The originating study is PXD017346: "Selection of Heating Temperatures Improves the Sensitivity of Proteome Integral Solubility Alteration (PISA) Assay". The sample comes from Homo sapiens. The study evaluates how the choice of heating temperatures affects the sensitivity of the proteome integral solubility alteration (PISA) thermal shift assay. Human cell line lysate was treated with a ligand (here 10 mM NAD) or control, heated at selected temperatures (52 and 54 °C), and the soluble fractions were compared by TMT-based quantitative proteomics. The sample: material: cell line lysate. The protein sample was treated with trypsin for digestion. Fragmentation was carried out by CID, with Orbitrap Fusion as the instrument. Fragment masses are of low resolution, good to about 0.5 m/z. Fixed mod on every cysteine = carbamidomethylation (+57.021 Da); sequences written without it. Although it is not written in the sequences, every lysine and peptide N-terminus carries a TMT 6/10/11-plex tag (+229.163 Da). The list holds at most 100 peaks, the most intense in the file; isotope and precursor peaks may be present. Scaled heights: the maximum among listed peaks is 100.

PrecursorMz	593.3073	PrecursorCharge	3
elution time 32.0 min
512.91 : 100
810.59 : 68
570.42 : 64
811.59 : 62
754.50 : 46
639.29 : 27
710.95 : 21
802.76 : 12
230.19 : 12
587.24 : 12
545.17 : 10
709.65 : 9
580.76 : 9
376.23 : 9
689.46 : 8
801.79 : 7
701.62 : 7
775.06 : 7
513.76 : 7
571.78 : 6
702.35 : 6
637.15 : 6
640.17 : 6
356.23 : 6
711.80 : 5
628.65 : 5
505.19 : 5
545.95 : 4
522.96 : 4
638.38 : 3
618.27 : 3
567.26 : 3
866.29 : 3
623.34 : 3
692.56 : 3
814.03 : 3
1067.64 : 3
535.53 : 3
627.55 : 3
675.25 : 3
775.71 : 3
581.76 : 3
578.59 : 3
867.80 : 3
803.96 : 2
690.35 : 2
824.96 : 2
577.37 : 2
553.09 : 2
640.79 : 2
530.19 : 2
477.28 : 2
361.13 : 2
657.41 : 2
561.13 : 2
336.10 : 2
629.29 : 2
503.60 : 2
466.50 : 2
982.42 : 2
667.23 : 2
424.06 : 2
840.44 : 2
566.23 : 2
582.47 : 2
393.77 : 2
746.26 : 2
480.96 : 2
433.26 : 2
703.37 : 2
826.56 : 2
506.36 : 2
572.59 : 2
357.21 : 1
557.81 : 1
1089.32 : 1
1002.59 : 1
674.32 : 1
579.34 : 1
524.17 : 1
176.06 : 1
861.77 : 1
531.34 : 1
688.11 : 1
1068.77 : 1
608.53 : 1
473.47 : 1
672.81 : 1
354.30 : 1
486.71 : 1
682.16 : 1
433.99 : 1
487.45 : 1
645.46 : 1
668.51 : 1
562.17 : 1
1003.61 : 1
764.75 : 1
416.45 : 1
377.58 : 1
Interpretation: MYDDAIEAIEK, carrying a sodium ion in place of a proton (+21.982 Da) at an undetermined site (confidence 0.90)
Protein: Mannosyl-oligosaccharide 1,2-alpha-mannosidase IB (MAN1A2, O60476); Position in protein: 422-432; Taxon: Homo sapiens; Observed mass: 1776.900 Da
Ions assigned: 376.23 is y1, 505.19 is y2, 618.27 is y3, 689.46 is y4, 477.28 is y6++, 512.91 is y7++, 570.42 is y8++, 709.65 is y10++, 361.13 is b1, 639.29 is b3, 754.50 is b4, 545.17 is b7++, 580.76 is b8++, 587.24 is precursor-H2O+++, 506.36 is y2 M+1, 640.17 is b3 M+1, 690.35 is y4 M+1